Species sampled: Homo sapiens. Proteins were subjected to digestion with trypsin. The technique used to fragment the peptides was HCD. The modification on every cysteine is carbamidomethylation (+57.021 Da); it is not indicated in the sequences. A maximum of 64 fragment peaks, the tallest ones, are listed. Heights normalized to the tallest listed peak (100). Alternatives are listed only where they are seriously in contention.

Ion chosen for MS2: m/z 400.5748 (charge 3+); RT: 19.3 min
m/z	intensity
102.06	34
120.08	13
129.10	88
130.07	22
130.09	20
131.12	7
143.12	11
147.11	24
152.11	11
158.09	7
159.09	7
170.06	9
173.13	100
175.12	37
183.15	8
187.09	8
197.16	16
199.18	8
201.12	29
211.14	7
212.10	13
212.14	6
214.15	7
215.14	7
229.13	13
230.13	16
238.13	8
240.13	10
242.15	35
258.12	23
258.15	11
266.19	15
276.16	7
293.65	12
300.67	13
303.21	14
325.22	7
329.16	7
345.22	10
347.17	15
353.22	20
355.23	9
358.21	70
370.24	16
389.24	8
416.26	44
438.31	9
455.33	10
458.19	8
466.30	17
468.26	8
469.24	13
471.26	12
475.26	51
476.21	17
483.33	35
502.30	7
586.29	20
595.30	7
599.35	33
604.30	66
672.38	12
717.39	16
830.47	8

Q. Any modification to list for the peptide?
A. No, there is none to report.

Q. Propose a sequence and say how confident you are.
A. KIQLLEGDRK (very strong)

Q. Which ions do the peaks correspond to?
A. 102.06 is imm(E), 129.10 is y1-H2O, 130.09 is y1-NH3, 147.11 is y1, 152.11 is y2^2+, 229.13 is y4-H2O^2+, 238.13 is y4^2+, 293.65 is y5-H2O^2+, 303.21 is y2, 329.16 is internal GDR, 353.22 is b3-NH3, 355.23 is internal IQL, 370.24 is b3, 455.33 is a4, 466.30 is b4-NH3, 471.26 is y8-NH3^2+, 475.26 is y4, 483.33 is b4, 586.29 is y5-H2O, 604.30 is y5, 717.39 is y6, 830.47 is y7